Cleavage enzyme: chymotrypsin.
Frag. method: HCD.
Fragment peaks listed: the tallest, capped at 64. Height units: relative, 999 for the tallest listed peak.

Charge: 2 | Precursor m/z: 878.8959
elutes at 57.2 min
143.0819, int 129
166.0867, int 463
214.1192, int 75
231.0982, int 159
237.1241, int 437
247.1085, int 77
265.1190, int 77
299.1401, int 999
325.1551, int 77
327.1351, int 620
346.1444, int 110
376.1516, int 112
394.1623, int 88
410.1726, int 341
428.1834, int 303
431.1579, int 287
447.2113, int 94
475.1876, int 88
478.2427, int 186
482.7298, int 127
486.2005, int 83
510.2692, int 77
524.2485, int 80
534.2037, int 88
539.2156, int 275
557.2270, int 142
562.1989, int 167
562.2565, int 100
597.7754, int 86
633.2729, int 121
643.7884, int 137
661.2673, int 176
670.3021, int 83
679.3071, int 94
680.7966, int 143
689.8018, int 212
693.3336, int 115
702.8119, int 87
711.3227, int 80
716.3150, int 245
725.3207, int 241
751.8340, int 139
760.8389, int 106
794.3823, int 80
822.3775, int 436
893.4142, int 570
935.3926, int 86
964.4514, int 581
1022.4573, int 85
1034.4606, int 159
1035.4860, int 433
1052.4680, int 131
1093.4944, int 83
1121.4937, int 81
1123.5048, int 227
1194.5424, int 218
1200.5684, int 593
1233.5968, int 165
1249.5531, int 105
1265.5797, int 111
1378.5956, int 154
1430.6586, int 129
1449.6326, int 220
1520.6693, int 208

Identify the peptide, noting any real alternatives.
{"YYTEPGSHVSQEAAAF": "99%"}

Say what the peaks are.
int AA	143.0819
y1	166.0867
int AAA	214.1192
int TE	231.0982
y2	237.1241
int YT-H2O	247.1085
int YT	265.1190
a2	299.1401
b2	327.1351
int YTE-H2O	376.1516
int YTE	394.1623
b3-H2O	410.1726
b3	428.1834
int PGSHV	478.2427
b4-H2O	539.2156
b4	557.2270
b12-H2O 2+	680.7966
b12 2+	689.8018
b13-H2O 2+	716.3150
b13 2+	725.3207
b14-H2O 2+	751.8340
b14 2+	760.8389
b8	935.3926
b9	1034.4606
a10	1093.4944
b10	1121.4937
y12	1200.5684
b11	1249.5531
b12	1378.5956
y14	1430.6586
b13	1449.6326
b14	1520.6693

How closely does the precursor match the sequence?
Error +1.8 ppm vs. calculated m/z 878.8943.